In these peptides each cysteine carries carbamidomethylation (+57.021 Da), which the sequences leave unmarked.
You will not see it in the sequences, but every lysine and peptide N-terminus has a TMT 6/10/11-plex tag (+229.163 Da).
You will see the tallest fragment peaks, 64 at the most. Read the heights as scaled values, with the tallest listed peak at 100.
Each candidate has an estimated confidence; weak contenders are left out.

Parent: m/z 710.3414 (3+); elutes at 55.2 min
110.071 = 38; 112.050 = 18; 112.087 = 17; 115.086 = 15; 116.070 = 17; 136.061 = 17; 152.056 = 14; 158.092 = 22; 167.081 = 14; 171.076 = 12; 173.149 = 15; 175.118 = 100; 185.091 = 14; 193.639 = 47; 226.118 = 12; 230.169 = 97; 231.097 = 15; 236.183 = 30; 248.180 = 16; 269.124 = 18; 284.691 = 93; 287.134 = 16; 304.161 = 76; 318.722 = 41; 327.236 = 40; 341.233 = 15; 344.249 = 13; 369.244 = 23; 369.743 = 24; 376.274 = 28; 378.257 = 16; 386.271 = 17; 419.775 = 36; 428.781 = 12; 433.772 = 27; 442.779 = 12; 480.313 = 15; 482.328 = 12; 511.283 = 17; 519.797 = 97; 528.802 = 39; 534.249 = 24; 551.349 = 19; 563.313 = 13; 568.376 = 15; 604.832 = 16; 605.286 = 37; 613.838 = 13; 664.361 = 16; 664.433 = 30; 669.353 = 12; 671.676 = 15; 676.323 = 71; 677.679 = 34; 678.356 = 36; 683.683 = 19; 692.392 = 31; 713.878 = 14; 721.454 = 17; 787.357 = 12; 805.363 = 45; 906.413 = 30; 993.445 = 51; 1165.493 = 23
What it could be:
1. RLS[Phospho]LGQGDSTEAATEER (99%)
Calculated monoisotopic mass: 2128.0000 Da
Mass error: +1.1 ppm
Share of listed intensity explained: 60%
Bonds covered: 10 of 16
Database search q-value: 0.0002
Source protein: Protein FAM83H (FAM83H, Q6ZRV2)
Position in protein: 1001-1017
Order not shown by the fragments: L2-Q6, G7-D8, T14-E15
Peak annotations: 175.118: y1; 304.161: y2; 534.249: y4; 605.286: y5; 676.323: y6; 805.363: y7; 906.413: y8; 993.445: y9; 1165.493: y11; 386.271: b1; 193.639: b1^2+; 158.092: y1-NH3; 287.134: y2-NH3; 787.357: y7-H2O; 482.328: b2-NH3; 568.376: b3-H3PO4; 284.691: b3-H3PO4^2+; 341.233: b4-H3PO4^2+; 369.743: b5-H3PO4^2+; 433.772: b6-H3PO4^2+; 519.797: b8-H3PO4^2+; 563.313: b9-H3PO4^2+; 613.838: b10-H3PO4^2+; 678.356: b11-H3PO4^2+; 713.878: b12-H3PO4^2+; 677.679: p-H3PO4^3+; 231.097: int. TE; 112.087: imm. R-NH3; 230.169: tag ion

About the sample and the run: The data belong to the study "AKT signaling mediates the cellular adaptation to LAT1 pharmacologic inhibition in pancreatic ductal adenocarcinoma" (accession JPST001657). The sample was taken from Homo sapiens. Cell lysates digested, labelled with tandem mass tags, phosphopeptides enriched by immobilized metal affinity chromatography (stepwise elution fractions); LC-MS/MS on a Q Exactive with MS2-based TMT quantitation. Enzyme used for proteolysis: trypsin. Recorded on Q Exactive.